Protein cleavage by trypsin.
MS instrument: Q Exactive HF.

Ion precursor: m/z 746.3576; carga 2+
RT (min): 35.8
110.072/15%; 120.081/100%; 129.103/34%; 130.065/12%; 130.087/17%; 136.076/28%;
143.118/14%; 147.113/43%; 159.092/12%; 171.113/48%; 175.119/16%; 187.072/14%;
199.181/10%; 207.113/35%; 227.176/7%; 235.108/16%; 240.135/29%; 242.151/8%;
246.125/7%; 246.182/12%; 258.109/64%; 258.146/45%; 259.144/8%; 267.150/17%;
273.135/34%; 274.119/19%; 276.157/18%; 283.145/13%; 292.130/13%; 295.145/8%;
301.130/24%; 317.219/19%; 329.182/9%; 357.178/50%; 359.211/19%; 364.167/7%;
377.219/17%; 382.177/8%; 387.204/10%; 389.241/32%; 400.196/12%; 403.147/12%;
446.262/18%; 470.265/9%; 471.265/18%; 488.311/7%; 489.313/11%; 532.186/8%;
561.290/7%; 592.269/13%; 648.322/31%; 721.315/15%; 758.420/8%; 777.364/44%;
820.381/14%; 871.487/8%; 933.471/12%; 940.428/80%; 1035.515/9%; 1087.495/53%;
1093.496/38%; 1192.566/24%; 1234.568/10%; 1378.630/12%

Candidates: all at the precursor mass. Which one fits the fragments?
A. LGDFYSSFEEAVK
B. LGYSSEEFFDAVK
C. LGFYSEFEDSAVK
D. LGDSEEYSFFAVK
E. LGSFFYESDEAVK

Option E. How many b and y ions match? 6 for A, 5 for B, 6 for C, 5 for D and 13 for E.

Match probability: 99%
Fragment assignments: {"120.081": "F immonium", "129.103": "y1-H2O", "130.087": "y1-NH3", "136.076": "Y immonium", "143.118": "a2", "147.113": "y1", "171.113": "b2", "207.113": "int SF-CO", "235.108": "int SF", "240.135": "b3-H2O", "246.182": "y2", "258.146": "b3", "267.150": "int FF-CO", "274.119": "int GSF-H2O", "292.130": "int GSF", "295.145": "int FF", "317.219": "y3", "364.167": "int SFF-H2O", "382.177": "int SFF", "387.204": "b4-H2O", "403.147": "int SDEA", "446.262": "y4", "561.290": "y5", "648.322": "y6", "777.364": "y7", "940.428": "y8", "1087.495": "y9", "1234.568": "y10", "1378.630": "y12"}